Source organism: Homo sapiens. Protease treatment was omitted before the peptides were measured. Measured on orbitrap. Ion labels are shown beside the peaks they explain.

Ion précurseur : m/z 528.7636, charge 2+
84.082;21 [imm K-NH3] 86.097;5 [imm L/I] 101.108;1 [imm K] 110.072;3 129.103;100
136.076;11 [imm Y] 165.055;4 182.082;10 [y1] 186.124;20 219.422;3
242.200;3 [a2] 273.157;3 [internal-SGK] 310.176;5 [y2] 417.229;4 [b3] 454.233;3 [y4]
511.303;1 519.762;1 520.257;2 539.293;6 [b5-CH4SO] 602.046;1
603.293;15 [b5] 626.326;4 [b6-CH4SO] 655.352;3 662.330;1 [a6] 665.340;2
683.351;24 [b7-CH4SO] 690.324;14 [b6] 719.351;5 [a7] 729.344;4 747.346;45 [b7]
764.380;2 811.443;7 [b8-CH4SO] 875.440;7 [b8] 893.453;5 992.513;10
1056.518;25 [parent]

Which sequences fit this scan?
RIM[Oxidation]GESGKY (0.99)

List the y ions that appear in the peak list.
y1, y2 and y4.

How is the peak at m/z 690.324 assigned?
m/z 690.324 is identified as b6, representing the first 6 residues (RIMGES), charge 1+.

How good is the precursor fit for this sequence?
The theoretical m/z is 528.7608, which gives an error of +5.4 ppm.